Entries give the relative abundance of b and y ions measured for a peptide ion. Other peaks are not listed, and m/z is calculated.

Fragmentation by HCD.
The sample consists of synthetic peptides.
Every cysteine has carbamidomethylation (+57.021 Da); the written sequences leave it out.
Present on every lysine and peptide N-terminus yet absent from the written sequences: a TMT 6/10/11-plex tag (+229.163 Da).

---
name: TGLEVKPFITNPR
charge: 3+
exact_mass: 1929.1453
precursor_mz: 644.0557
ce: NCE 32
mz: [878.524, 844.468, 829.998, 800.475, 772.976, 771.964, 747.415, 729.434, 722.452, 715.422, 665.910, 650.901, 630.366, 601.366, 600.346, 592.376, 543.850, 501.323, 487.262, 388.239, 386.215, 331.218, 272.172, 175.119]
ab: [160, 560, 580, 240, 240, 70, 40, 70, 210, 90, 190, 350, 290, 140, 50, 40, 1000, 60, 50, 40, 20, 90, 150, 100]
ann: ["b12++", "y7", "b11++", "y12++", "b10++", "y11++", "y6", "b5", "b9++", "y10++", "b8++", "y9++", "b4", "y8++", "y5", "b7++", "b6++", "b3", "y4", "b2", "y3", "b1", "y2", "y1"]

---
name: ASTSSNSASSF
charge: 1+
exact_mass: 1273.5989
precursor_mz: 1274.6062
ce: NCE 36
mz: [1022.495, 935.463, 864.426, 777.394, 663.351, 576.319, 489.287, 388.239, 301.207]
ab: [310, 490, 1000, 930, 530, 930, 580, 780, 860]
ann: ["b9", "b8", "b7", "b6", "b5", "b4", "b3", "b2", "b1"]

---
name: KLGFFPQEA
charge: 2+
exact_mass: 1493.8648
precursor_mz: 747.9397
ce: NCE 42
mz: [1051.670, 904.602, 757.534, 700.512, 638.895, 591.277, 587.428, 574.865, 526.339, 452.805, 444.209, 347.156]
ab: [80, 270, 350, 170, 40, 20, 560, 40, 480, 1000, 140, 40]
ann: ["b5", "b4", "b3", "b2", "b7++", "y5", "b1", "b6++", "b5++", "b4++", "y4", "y3"]